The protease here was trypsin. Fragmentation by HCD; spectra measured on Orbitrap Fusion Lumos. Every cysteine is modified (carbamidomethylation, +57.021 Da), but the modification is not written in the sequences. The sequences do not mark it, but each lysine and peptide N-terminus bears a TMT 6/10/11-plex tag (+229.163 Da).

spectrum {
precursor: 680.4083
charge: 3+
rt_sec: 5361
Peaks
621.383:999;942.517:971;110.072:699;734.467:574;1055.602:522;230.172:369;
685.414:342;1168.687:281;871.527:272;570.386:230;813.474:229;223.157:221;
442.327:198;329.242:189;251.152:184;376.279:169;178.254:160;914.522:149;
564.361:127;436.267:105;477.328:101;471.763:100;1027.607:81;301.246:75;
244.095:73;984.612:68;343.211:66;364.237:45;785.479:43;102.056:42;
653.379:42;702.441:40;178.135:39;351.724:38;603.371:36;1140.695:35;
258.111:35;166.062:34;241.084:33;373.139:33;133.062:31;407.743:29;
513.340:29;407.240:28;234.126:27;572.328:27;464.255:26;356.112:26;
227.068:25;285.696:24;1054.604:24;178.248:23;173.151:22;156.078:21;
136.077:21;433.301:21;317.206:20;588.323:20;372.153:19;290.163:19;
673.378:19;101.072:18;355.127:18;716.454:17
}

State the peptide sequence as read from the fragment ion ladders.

Charge 3+ and m/z 680.4083 put the neutral mass of the precursor at 2038.203 Da.

Stepping through the y ions from the C-terminus, beginning from water plus a proton (19.018):
y1 376.279: +357.261 = K(+229.16)
y2 477.328: +101.049 = T
y3 564.361: +87.033 = S
y4 621.383: +57.022 = G
y5 734.467: +113.084 = L/I
y6 871.527: +137.060 = H
y7 984.612: +113.085 = L/I
Last y ion to whole peptide (MH+): 1054.60 = an open gap

Beginning at a proton (1.007), read the b ions from the N-terminus:
b1 329.242: +328.235 = V with the terminal +229.16
b2 442.327: +113.085 = L/I
b3 570.386: +128.059 = Q
b4 685.414: +115.028 = D
b5 813.474: +128.060 = Q
b6 942.517: +129.043 = E
b7 1055.602: +113.085 = L/I
b8 1168.687: +113.085 = L/I

The peptide that matches is VLQDQEIIHIGSTK, with a calculated mass of 2038.183 Da. The ladders do not distinguish L from I.

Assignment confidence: confident
Peak labels: 101.072 imm. Q, 102.056 imm. E, 110.072 imm. H, 223.157 int. IH-CO, 230.172 cleaved tag, 244.095 int. QD, 251.152 int. IH, 258.111 int. QE, 301.246 a_1, 329.242 b_1, 355.127 int. DQE-H2O, 364.237 int. IIH, 372.153 int. QDQ, 373.139 int. DQE, 376.279 y_1, 436.267 y_6 2+, 442.327 b_2, 477.328 y_2, 564.361 y_3, 570.386 b_3, 603.371 y_4-H2O, 621.383 y_4, 653.379 b_9 2+, 685.414 b_4, 716.454 y_5-H2O, 734.467 y_5, 785.479 a_5, 813.474 b_5, 871.527 y_6, 914.522 a_6, 942.517 b_6, 984.612 y_7, 1027.607 a_7, 1055.602 b_7, 1140.695 a_8, 1168.687 b_8